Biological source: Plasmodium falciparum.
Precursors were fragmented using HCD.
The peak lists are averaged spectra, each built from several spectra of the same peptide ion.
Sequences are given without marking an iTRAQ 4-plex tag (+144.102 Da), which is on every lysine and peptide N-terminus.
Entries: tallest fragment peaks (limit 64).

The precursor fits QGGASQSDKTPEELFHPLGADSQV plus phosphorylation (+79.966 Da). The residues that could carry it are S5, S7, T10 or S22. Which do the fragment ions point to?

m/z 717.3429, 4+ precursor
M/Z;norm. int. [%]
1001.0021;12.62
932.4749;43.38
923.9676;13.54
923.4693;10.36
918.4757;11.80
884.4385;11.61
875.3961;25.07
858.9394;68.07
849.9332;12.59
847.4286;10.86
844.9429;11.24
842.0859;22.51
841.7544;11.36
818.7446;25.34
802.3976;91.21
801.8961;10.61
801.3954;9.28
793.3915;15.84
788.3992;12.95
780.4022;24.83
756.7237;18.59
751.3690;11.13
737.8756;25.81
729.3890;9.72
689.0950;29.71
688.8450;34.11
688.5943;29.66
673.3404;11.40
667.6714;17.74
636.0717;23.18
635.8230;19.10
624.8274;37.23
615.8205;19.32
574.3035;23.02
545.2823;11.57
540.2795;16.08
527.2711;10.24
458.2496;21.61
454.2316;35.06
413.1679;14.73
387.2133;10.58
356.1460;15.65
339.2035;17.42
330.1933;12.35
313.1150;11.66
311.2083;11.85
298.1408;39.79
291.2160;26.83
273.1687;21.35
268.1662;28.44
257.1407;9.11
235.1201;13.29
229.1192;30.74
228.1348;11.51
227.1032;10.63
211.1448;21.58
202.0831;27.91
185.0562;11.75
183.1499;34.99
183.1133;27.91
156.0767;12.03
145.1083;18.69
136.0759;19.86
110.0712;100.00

What is seen for b13(2+) at 802.3976, b14(2+) at 858.9394 and b15(2+) at 932.4749 fits S22 and does not fit T10. Placement on S22 fits b13(2+) at 802.3976, b14(2+) at 858.9394 and b15(2+) at 932.4749; placement on S7 does not. S22 fits b13(2+) at 802.3976, b14(2+) at 858.9394 and b15(2+) at 932.4749; the alternative, S5, fails to. The site is S22, that is, QGGASQSDKTPEELFHPLGADS(+79.97)QV.

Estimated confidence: 95%
Assignments:
imm H: 110.0712
cleaved tag: 145.1083
PL-CO internal: 183.1499
PL internal: 211.1448
PE internal: 227.1032
y2-H2O: 228.1348
y2-NH3: 229.1192
HP internal: 235.1201
PLG internal: 268.1662
b1: 273.1687
b2: 330.1933
PLGA internal: 339.2035
PEE internal: 356.1460
b3: 387.2133
PLGAD internal: 454.2316
b4: 458.2496
b5-H2O: 527.2711
b5: 545.2823
b9(2+): 574.3035
b10-H2O(2+): 615.8205
b10(2+): 624.8274
b16(3+): 667.6714
b6: 673.3404
b12(2+): 737.8756
b19(3+): 756.7237
b20(3+): 780.4022
b13-H2O(2+): 793.3915
b13(2+): 802.3976
b21(3+): 818.7446
b14-H2O(2+): 849.9332
b14(2+): 858.9394
b8: 875.3961
b15-H2O(2+): 923.4693
b15-NH3(2+): 923.9676
b15(2+): 932.4749
b16(2+): 1001.0021